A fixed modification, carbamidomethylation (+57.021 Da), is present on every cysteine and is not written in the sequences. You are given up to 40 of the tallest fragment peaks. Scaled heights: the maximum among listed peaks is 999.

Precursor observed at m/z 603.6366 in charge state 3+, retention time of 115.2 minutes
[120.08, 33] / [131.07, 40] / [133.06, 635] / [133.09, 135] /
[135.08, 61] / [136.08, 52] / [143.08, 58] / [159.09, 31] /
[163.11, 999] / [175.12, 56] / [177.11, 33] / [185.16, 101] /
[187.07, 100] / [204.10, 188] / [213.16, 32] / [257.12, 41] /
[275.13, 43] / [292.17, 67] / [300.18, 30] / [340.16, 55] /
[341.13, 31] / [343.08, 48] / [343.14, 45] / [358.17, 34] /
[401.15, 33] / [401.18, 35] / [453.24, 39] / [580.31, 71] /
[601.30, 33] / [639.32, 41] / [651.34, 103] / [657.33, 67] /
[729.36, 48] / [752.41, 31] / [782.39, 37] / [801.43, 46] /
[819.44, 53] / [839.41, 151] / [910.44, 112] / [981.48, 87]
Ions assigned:
- Imm-Y, 136.08
- y1, 175.12
- a2, 185.16
- b2, 213.16
- y4, 580.31
- b6, 601.30
- y5, 651.34
- b7, 729.36
- y6, 782.39
- y7, 839.41
- y8, 910.44
- y9, 981.48
Suggested sequence: LVDMAAQVAAGMAYIER (prob. 99%)
Chemical formula: C78H129N21O24S2
Calculated mass: 1807.8961 Da
Mass error: -4.5 ppm
Intensity explained: 22%
Backbone bonds with an ion: 10 of 16
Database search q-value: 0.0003
Organism: Homo sapiens

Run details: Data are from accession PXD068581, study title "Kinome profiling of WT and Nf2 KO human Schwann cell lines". Biological source: Homo sapiens. Sample details: strain: hTERT ipn02.3 2lambda Schwann cell line; material: cultured Schwann cells; genotype: NF2 knockout; clone: NF2 knockout clone 3; medium: DMEM with 10% fetal bovine serum; extract: multiplexed kinase inhibitor bead (MIB) enrichment. Protease used: trypsin. Instrument = Q Exactive HF; fragmentation = HCD.